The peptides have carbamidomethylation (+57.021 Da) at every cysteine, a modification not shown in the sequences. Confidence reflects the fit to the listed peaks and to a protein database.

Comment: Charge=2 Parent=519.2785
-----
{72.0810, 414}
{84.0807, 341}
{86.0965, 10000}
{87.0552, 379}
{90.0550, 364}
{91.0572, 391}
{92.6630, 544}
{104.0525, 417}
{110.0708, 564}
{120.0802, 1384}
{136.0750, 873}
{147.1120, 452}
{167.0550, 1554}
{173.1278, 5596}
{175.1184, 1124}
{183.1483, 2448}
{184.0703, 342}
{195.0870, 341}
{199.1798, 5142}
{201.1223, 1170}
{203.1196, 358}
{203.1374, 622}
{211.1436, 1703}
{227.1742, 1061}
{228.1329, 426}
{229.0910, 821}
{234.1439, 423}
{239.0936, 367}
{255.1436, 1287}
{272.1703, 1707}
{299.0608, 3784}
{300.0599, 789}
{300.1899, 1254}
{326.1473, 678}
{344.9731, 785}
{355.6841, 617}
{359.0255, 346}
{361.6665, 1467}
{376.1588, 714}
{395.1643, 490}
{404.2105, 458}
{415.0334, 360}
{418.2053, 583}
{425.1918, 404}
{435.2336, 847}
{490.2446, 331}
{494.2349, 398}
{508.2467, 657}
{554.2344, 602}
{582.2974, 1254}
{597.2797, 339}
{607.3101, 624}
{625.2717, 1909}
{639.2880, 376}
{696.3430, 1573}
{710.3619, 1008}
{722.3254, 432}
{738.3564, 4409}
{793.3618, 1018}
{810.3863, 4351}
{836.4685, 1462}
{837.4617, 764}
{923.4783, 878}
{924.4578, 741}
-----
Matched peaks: y1 at 147.1120; y2 at 234.1439; y8 at 924.4578; b2 at 227.1742; y7-H2O at 793.3618; a2 at 199.1798; imm. K-NH3 at 84.0807; imm. L/I at 86.0965; imm. F at 120.0802
Sequence: LLDFDSLSK
Assignment confidence: likely, 65%
Other possibilities: another sequence or form [unlikely, 35%]
Measured neutral mass: 1036.542 Da

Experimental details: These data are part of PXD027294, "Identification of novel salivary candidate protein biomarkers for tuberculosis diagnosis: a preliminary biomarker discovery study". Derived from Homo sapiens. Experimental condition: material: saliva. Proteolysis: trypsin. Instrument = Q Exactive; fragmentation = HCD.